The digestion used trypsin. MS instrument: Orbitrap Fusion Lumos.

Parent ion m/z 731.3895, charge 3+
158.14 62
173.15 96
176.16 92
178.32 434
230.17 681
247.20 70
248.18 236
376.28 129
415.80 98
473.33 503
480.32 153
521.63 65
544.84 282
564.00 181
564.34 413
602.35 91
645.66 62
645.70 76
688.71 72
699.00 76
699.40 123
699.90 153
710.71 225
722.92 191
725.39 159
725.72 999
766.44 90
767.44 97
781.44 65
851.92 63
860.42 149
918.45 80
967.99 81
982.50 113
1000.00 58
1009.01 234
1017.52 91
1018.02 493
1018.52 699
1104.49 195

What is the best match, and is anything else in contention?
EEEDK(tmt)EDEEK(tmt)PK(tmt)
Confidence in the match: 99%

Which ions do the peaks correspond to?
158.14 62 ?
173.15 96 ?
176.16 92 ?
178.32 434 ?
230.17 681 tag ion
247.20 70 ?
248.18 236 ?
376.28 129 y(1)+
415.80 98 y(3)++
473.33 503 y(2)+
480.32 153 y(4)++
521.63 65 ?
544.84 282 y(5)++
564.00 181 ?
564.34 413 ?
602.35 91 y(6)++
645.66 62 ?
645.70 76 ?
688.71 72 ?
699.00 76 ?
699.40 123 ?
699.90 153 ?
710.71 225 ?
722.92 191 ?
725.39 159 prec-H2O+++
725.72 999 prec-NH3+++
766.44 90 ?
767.44 97 ?
781.44 65 ?
851.92 63 ?
860.42 149 b(5)+
918.45 80 ?
967.99 81 ?
982.50 113 ?
1000.00 58 ?
1009.01 234 ?
1017.52 91 ?
1018.02 493 ?
1018.52 699 ?
1104.49 195 b(7)+

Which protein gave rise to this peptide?
Heat shock protein HSP 90-beta (Hsp90ab1, P11499), residues 238 to 249.

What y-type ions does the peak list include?
y1, y2, y3, y4, y5 and y6.